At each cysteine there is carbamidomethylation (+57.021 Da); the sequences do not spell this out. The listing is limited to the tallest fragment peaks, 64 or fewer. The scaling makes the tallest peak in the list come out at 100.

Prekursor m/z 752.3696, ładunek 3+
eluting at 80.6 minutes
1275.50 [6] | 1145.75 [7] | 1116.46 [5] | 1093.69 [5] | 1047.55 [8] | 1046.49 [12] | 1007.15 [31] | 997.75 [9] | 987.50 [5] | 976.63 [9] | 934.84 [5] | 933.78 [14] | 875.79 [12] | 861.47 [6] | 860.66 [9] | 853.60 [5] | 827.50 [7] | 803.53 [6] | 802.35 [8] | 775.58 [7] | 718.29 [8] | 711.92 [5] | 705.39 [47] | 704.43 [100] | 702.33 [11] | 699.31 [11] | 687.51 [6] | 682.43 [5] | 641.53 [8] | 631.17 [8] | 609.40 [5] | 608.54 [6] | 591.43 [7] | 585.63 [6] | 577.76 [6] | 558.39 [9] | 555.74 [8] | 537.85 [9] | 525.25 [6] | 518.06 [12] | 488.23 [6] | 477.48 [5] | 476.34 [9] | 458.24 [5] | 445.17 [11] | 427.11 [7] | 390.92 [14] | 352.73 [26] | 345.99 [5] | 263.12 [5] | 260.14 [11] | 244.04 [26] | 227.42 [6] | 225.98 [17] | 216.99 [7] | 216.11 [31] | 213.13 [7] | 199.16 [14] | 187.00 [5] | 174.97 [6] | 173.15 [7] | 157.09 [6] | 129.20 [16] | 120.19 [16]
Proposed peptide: NEFDFTVKEVADGVPMSEIK
ID confidence: 99%
Mods: none; Share of listed intensity explained: 56%; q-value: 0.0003; Protein: Hopanoid biosynthesis associated radical SAM protein HpnJ (hpnJ, A0A1S1P5S0); Position in protein: 127-146; Precursor neutral mass: 2254.087 Da
What each peak is: y2 260.14; y4 476.34; y6 704.43; y6++ 352.73; y8 860.66; y10 1046.49; y11 1145.75; y13++ 702.33; y16++ 875.79; b2 244.04; b3 390.92; b9++ 555.74; b17++ 933.78; y1-H2O 129.20; y4-H2O 458.24; b2-H2O 225.98; a2 216.11; immonium F 120.19; y6 isotope 705.39; y8 isotope 861.47; y10 isotope 1047.55

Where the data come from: Source species: Methylorubrum extorquens PA1. Recorded for this sample: strain: PA1; material: bacterial cells. Proteolytic enzyme: trypsin. The measurements used Orbitrap Fusion as the mass spectrometer and HCD for fragmentation. Fragment tolerance: 0.5 m/z.